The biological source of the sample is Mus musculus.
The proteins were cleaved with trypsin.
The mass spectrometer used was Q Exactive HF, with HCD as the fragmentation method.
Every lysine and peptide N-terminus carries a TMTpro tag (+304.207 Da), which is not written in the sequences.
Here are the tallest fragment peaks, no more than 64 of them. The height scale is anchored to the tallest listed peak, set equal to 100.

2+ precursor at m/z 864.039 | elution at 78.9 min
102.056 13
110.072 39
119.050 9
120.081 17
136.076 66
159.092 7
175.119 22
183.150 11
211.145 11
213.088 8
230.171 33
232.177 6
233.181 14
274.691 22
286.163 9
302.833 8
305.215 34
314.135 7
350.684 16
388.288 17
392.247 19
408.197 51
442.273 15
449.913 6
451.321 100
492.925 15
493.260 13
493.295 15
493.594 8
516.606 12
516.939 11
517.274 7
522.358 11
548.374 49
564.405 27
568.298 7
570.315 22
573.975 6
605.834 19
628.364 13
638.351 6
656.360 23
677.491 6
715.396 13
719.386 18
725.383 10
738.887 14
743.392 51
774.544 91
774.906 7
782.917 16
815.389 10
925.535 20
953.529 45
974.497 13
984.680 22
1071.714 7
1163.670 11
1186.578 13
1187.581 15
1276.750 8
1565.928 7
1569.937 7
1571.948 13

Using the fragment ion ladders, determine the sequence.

The precursor has m/z 864.039 and charge 2+, which gives a neutral mass of 1726.063 Da.

From the C-terminus, the y series, with water plus one proton (19.018) as its origin:
y1 451.321: +432.303 = K(+304.21)
y2 564.405: +113.084 = L/I
y3 677.491: +113.086 = L/I
y4 774.544: +97.053 = P
y6 984.680: +210.136 = a gap that may be L/I + P (this step gives no order)
y7 1071.714: +87.034 = S
Interval from the last y ion to the full peptide (MH+): 655.36 = residues not identified by this step

b series, N-terminal end first, starting from the mass of a proton (1.007):
b1 392.247: +391.240 = S with the terminal +304.21
b2 493.295: +101.048 = T
b3 656.360: +163.065 = Y
b4 743.392: +87.032 = S
b6 953.529: +210.137 = a gap that may be L/I + P (this step gives no order)
b8 1163.670: +210.141 = a gap that may be L/I + P (this step gives no order)
b9 1276.750: +113.080 = L/I
Remaining mass between the last b ion and MH+ - H2O: 432.31 = K(+304.21)

That gives STYS(210.137 Da)PLLK; these steps do not settle the rest. L = Leu or Ile.

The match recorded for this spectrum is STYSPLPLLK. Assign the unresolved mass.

210.137 = PL (calculated 210.137)
The peptide's calculated mass is 1726.053 Da.

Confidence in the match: 99%
Identified fragments: {"y1": 451.321, "y2": 564.405, "y3": 677.491, "y4": 774.544, "y6": 984.680, "y7": 1071.714, "b1": 392.247, "b2": 493.295, "b3": 656.360, "b4": 743.392, "b6": 953.529, "b8": 1163.670, "b9": 1276.750, "b3-H2O": 638.351, "b4-H2O": 725.383, "a3": 628.364, "a4": 715.396, "a6": 925.535, "internal PL-CO": 183.150, "internal PL": 211.145, "Y immonium": 136.076, "intact tag": 305.215}